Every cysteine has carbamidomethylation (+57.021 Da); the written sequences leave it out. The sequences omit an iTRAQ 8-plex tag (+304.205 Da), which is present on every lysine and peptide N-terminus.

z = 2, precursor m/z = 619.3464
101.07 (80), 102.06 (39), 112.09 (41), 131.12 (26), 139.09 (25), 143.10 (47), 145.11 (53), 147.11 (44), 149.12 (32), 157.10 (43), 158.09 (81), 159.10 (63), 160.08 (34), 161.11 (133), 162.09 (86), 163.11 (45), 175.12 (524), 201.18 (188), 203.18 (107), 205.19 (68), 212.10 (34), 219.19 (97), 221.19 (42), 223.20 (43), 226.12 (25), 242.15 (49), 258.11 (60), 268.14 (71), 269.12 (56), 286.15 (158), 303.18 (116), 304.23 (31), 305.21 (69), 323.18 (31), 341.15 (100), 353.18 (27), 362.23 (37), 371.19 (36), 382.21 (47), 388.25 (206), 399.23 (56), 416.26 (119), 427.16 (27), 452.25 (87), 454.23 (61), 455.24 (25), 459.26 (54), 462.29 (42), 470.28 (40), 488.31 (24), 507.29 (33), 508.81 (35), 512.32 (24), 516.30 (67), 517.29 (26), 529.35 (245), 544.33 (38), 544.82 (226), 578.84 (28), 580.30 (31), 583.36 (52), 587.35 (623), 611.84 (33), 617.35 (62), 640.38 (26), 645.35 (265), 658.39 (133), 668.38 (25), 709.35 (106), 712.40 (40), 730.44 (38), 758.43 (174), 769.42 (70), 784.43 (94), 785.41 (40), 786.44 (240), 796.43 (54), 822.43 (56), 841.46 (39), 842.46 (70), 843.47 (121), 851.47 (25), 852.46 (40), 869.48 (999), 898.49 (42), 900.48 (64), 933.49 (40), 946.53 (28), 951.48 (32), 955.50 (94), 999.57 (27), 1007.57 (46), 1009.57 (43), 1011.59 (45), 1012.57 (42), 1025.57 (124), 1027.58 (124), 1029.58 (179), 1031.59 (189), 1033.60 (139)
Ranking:
* M[Oxidation]QELLQR - 0.99
Elemental formula: C45[13C]7H92N15[15N]O16S
Share of listed intensity explained: 38%
Bond coverage: 6 of 6
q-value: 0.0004
Source protein: Heat shock protein Hsp90 (HSP90, B7GEF7)
Residues: 247-253
Precursor neutral mass: 1236.678 Da
Assigned peaks: [(175.12, "y1"), (303.18, "y2"), (416.26, "y3"), (529.35, "y4"), (658.39, "y5"), (786.44, "y6"), (452.25, "b1"), (580.30, "b2"), (709.35, "b3"), (822.43, "b4"), (158.09, "y1-NH3"), (286.15, "y2-NH3"), (399.23, "y3-NH3"), (512.32, "y4-NH3"), (640.38, "y5-H2O"), (769.42, "y6-NH3"), (645.35, "b3-CH4SO"), (758.43, "b4-CH4SO"), (999.57, "b6-CH4SO"), (587.35, "p-CH4SO^2+"), (353.18, "int. QEL-H2O"), (371.19, "int. QEL"), (101.07, "imm(Q)"), (102.06, "imm(E)"), (112.09, "imm(R-NH3)"), (305.21, "whole tag")]

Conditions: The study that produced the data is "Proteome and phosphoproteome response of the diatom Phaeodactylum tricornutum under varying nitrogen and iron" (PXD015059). Source organism: Phaeodactylum tricornutum. Experimental condition: material: cells. Cleaved with trypsin. Which instrument? LTQ Orbitrap Velos.